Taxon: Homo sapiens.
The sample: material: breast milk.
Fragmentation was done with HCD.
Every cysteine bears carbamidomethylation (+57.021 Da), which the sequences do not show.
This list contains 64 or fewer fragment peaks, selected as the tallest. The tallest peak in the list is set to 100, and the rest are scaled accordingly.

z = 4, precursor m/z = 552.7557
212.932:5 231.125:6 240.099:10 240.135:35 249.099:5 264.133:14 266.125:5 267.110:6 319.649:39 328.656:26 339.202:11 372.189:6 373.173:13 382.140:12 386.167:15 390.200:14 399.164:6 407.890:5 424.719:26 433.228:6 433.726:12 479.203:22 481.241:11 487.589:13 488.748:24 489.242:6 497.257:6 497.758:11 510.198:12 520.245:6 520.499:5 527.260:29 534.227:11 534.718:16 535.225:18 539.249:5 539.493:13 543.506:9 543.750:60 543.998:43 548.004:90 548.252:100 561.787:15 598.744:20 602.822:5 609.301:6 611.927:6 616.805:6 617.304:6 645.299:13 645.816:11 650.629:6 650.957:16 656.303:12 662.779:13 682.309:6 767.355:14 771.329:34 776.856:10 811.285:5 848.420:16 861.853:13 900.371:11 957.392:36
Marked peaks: 390.200 (y3 +QDK), 527.260 (y4 +H), 264.133 (y4++), 656.303 (y5 +E), 328.656 (y5++), 771.329 (y6 +D), 386.167 (y6++), 900.371 (y7 +E), 957.392 (y8 +G), 479.203 (y8++), 861.853 (y14++), 650.629 (y16+++ +VK), 520.245 (y17++++ +K), 433.726 (b7++), 497.758 (b8++ +Q), 561.787 (b9++ +Q), 372.189 (y3-H2O), 373.173 (y3-NH3), 319.649 (y5-H2O++), 534.227 (y9-H2O++), 534.718 (y9-NH3++), 598.744 (y10-NH3++), 662.779 (y11-NH3++), 240.135 (b2-H2O), 339.202 (b3-H2O), 848.420 (b7-H2O), 424.719 (b7-H2O++), 488.748 (b8-H2O++), 489.242 (b8-NH3++), 616.805 (b10-H2O++), 617.304 (b10-NH3++), 645.816 (b11-NH3++), 767.355 (b13-H2O++), 548.004 (precursor-H2O++++), 548.252 (precursor-NH3++++), 249.099 (HE-H2O internal), 266.125 (HQ internal), 267.110 (HE internal), 382.140 (HED internal), 510.198 (HEDQ internal), 520.499 (y17++++ M+1), 535.225 (y9-NH3++ M+1)
Likeliest peptide: EKVKHEDQQQGEDEHQDK via the M+1 peak [0.90]
PTMs: none | Calculated mass: 2205.9887 Da | Share of listed intensity explained: 75% | Cleavages seen: 12 of 17 | Protein match: Beta-casein (CSN2, P05814) | Species: Homo sapiens | Order not shown by the fragments: V3-K4, H5-D7, Q16-K18